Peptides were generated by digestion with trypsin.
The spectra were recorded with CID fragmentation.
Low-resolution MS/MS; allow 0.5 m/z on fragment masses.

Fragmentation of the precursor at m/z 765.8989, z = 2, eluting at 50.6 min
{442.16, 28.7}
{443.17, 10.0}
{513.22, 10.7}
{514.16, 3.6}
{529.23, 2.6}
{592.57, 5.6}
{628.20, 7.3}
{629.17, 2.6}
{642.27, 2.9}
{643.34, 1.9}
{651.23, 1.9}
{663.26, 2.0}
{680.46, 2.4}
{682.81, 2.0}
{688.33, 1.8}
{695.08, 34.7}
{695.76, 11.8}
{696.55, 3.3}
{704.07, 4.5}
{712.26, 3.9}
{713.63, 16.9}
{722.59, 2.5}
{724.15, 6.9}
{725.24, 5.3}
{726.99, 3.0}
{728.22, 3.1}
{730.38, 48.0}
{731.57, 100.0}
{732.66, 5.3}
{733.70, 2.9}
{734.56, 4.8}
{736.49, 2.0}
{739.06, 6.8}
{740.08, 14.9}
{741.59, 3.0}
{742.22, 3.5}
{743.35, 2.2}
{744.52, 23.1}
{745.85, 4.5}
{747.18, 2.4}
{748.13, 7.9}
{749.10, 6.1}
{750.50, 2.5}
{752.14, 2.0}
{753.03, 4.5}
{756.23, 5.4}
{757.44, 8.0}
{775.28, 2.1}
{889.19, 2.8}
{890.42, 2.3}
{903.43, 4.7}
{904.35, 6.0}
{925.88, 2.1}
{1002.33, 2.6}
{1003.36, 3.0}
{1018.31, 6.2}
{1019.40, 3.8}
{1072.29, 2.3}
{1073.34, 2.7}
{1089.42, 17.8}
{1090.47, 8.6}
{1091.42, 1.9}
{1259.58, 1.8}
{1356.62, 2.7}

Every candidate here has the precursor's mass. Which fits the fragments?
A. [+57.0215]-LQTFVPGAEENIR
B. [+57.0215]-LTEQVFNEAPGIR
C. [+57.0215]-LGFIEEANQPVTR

Candidate B: [+57.0215]-LTEQVFNEAPGIR.

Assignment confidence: 90%
Fragment annotation: 442.16: y4; 443.17: y4 isotope; 513.22: y5; 514.16: y5 isotope; 529.23: b4; 628.20: b5; 629.17: b5 isotope; 642.27: y6; 756.23: y7; 775.28: b6; 889.19: b7; 903.43: y8; 1018.31: b8; 1019.40: b8 isotope; 1089.42: b9; 1090.47: b9 isotope; 1259.58: y11; 1356.62: b12